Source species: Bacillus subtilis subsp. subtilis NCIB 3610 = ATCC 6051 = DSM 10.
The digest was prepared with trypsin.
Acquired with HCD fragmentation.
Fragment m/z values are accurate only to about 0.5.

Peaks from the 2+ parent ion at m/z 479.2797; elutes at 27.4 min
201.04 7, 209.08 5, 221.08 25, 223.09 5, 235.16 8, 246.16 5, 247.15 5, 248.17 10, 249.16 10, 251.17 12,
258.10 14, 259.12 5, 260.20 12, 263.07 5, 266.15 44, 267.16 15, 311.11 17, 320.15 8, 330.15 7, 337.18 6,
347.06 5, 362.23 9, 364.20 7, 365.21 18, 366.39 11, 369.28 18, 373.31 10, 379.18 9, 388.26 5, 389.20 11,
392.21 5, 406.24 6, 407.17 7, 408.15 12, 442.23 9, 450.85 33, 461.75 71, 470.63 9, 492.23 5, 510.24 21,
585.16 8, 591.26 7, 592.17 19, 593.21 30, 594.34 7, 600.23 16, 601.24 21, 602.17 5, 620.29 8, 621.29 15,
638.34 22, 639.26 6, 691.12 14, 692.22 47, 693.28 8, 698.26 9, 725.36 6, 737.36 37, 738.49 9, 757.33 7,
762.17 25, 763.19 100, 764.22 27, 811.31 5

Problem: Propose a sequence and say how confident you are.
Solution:
1. GYVQHLLK (near certain, 99%)

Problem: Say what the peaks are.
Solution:
260.20	y2
373.31	y3
510.24	y4
638.34	y5
737.36	y6
369.28	y6++
450.85	y7++
221.08	b2
320.15	b3
585.16	b5
698.26	b6
811.31	b7
492.23	y4-H2O
621.29	y5-NH3
639.26	y5 M+1
738.49	y6 M+1

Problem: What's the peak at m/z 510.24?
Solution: Identity of m/z 510.24: y4 - the last 4 residues (HLLK), charge 1+.

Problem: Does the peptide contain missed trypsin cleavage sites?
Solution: None.